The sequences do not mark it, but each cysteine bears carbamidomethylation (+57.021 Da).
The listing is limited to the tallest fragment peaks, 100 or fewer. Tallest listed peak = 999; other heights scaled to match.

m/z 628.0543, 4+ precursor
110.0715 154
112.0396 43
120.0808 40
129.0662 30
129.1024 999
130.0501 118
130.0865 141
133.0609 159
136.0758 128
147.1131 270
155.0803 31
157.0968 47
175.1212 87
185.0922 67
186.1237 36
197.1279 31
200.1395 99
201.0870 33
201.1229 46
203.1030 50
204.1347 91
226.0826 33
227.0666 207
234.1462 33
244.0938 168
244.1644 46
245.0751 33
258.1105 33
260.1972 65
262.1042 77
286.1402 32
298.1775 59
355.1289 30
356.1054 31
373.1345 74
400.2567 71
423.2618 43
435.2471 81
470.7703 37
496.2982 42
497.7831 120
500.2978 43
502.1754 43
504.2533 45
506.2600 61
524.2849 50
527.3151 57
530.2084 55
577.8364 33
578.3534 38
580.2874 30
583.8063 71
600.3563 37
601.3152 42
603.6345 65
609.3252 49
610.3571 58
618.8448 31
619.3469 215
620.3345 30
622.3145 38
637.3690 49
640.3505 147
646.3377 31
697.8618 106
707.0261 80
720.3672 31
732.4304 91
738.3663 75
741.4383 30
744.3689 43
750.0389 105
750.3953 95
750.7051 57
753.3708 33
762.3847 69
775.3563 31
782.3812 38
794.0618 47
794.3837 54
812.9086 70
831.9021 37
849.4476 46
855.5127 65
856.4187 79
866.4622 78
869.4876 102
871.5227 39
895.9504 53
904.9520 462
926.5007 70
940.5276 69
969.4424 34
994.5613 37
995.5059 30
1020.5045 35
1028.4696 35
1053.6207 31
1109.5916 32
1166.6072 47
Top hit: [Acetyl]-SDQEAKPSTEDLGDKKEGEYIK (firm, 99%)
Modifications: acetylation on the N-terminus | Calculated mass: 2508.1868 Da | Protein: Small ubiquitin-related modifier 1 (SUMO1, P63165) | Position in protein: 2-23 | Species: Homo sapiens | Residues whose order the peaks leave open: G18-E19
Ions assigned:
- 129.1024: y1-H2O
- 904.9520: y16++
- 147.1131: y1
- 227.0666: b2-H2O
- 640.3505: y11++
- 130.0865: y1-NH3
- 136.0758: Imm-Y
- 497.7831: y8++
- 130.0501: b1
- 697.8618: y12++
- 856.4187: y15++
- 866.4622: y7
- 738.3663: y6
- 373.1345: b3
- 583.8063: y10++
- 812.9086: y14++
- 762.3847: y13++
- 603.6345: y16+++
- 260.1972: y2
- 530.2084: int PSTED
- 895.9504: y16-H2O++
- 609.3252: y5
- 1166.6072: y10
- 794.0618: y21+++
- 502.1754: b4
- 423.2618: y3
- 994.5613: y8
- 753.3708: y13-H2O++
- 245.0751: b2
- 286.1402: int PST
- 1109.5916: y9
- 356.1054: b3-NH3
- 646.3377: y17+++
- 995.5059: y18-H2O++
- 355.1289: b3-H2O

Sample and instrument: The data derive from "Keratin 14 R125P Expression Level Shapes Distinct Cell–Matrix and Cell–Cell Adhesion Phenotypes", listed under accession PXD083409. The sample was sourced from Homo sapiens. The study asks how the expression level of the dominant keratin 14 R125P mutation, which causes epidermolysis bullosa simplex, reshapes the adhesome and matrisome. Integrin adhesion complexes were isolated from isogenic human keratinocyte lines expressing defined ratios of wild-type and mutant K14 and quantified by label-free spectral-count proteomics. Recorded for this sample: material: integrin adhesion complexes from keratinocytes; time: 72 h culture; extract: DTBP-crosslinked integrin adhesion complex isolation, in-gel trypsin digestion. Enzyme: trypsin. For these measurements the instrument was Q Exactive HF.